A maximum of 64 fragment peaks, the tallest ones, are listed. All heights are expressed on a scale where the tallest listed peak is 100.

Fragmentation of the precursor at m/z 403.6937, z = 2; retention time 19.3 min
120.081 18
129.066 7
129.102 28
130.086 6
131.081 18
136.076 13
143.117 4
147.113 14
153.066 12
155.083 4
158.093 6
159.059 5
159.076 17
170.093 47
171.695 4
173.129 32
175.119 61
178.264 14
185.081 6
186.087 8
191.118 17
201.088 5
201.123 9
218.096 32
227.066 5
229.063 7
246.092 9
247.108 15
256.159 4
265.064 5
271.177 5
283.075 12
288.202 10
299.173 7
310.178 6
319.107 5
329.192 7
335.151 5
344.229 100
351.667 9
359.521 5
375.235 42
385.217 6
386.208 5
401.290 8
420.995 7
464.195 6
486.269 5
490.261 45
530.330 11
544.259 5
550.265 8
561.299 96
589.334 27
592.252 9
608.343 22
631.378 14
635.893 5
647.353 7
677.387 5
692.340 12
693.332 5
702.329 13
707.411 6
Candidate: NMADSIR 0.99
Modified residues: none
Chemical formula: C31H55N11O12S
Theoretical neutral mass: 805.3752 Da
Matched intensity: 33%
Bonds covered: 6 of 6
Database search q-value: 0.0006
Neutral mass: 805.373 Da
Stretches of unproven order: none
Assigned peaks: 175.119 (y(1) +R) | 288.202 (y(2) +I) | 375.235 (y(3) +S) | 490.261 (y(4) +D) | 561.299 (y(5) +A) | 692.340 (y(6) +M) | 246.092 (b(2) +NM) | 158.093 (y(1)-NH3) | 271.177 (y(2)-NH3) | 229.063 (b(2)-NH3) | 218.096 (a(2))

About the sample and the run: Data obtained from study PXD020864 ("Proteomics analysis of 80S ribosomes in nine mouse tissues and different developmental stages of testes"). Sample: Mus musculus. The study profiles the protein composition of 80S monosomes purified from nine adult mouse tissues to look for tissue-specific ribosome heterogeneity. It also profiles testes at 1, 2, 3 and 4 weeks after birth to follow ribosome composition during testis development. Peptides were generated by digestion with trypsin. Tandem mass spectra were obtained on Orbitrap Fusion Lumos by means of HCD fragmentation.